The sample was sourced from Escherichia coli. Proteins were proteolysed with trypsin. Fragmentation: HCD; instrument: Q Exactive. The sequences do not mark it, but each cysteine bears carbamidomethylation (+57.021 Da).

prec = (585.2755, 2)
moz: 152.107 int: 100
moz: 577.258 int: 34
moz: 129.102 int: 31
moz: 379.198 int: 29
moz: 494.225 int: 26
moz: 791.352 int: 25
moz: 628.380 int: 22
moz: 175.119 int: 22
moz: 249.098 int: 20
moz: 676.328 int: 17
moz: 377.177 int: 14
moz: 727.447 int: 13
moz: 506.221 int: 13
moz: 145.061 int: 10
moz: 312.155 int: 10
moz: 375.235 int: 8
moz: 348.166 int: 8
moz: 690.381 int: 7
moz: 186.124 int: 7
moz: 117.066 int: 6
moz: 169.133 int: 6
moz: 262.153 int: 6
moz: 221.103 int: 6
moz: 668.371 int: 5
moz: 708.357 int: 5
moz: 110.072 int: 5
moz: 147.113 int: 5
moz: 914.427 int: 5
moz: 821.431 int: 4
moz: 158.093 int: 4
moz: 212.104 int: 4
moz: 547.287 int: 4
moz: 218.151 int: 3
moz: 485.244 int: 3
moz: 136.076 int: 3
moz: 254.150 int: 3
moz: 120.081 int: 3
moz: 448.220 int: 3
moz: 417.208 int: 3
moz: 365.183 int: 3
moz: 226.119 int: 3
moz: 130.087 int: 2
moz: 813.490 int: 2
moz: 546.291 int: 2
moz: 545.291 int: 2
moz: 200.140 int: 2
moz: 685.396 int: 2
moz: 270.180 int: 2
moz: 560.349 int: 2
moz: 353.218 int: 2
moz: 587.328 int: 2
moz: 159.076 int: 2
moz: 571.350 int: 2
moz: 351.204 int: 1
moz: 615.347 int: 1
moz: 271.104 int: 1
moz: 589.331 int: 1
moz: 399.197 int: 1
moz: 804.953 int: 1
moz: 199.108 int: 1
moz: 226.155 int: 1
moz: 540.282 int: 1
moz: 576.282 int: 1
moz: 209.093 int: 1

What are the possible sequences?
(pyro)-QAK(cr)DVAESDR
Confidence: high, 99%

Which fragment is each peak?
577.258  y_5+
379.198  b_3+
494.225  b_4+
791.352  y_7+
175.119  y_1+
676.328  y_6+
377.177  y_3+
506.221  y_4+
158.093  y_1-NH3+
351.204  a_3+

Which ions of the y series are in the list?
y1, y3, y4, y5, y6 and y7.

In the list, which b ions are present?
b3 and b4.